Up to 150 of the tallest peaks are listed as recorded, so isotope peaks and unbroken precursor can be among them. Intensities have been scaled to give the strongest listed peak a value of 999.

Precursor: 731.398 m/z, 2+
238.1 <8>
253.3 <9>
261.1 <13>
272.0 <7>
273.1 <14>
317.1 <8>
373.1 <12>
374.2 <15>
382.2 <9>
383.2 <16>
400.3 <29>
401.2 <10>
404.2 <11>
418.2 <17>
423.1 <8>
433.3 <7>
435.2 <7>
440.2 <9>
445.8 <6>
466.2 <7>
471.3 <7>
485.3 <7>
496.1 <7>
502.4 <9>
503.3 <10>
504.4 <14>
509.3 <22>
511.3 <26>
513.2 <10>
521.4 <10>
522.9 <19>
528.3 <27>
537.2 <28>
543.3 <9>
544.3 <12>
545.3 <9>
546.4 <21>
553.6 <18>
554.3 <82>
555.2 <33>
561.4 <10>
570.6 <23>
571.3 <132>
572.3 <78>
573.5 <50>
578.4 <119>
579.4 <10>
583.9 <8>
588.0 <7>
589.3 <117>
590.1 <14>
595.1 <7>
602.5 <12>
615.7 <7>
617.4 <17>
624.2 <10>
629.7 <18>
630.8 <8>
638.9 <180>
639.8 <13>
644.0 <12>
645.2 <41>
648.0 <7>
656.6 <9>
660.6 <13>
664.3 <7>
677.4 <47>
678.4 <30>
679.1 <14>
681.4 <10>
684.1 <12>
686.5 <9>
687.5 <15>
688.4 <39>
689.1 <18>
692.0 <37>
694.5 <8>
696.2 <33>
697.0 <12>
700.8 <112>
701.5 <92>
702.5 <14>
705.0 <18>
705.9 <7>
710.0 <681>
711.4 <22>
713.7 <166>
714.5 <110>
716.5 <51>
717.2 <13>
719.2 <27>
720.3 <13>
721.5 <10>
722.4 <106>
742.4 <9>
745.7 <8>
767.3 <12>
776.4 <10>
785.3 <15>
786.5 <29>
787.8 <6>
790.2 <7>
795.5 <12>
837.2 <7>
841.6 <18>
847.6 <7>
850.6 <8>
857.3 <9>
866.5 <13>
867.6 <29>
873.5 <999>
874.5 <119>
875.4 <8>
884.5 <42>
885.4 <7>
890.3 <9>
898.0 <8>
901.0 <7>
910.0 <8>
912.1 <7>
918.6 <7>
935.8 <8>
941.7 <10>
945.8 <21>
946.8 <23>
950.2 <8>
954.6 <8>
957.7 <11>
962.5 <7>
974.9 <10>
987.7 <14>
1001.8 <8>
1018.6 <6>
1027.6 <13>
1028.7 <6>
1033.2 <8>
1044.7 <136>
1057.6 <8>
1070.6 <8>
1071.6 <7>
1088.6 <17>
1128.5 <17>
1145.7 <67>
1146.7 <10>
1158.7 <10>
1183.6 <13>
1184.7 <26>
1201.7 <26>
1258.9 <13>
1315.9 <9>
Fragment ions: 578.4 is y6; 677.4 is y7; 873.5 is y9; 1044.7 is y10; 1145.7 is y11; 638.9 is y12^2; 589.3 is b5; 884.5 is b8; 1201.7 is b11; 400.3 is b4-18; 571.3 is b5-18; 867.6 is b8-17; 1184.7 is b11-17; 722.4 is p-18^2; 579.4 is y6+i; 590.1 is b5+i; 874.5 is y9+i; 885.4 is b8+i; 1146.7 is y11+i
Candidate: ANMTK[Carbamyl]PVVGFIGGK
Reliability: 90%
PTMs: carbamylation on K5
Molecular formula: C65H108N18O18S
Calculated monoisotopic mass: 1460.7810 Da
Bonds covered: 7 of 13
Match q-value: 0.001
Organism: Bacillus subtilis

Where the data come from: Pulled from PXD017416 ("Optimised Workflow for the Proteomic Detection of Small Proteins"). Sample: Bacillus subtilis subsp. subtilis str. 168. The proteins were cleaved with trypsin. The fragments were produced by CID. Fragment masses are of low resolution, good to about 0.5 m/z.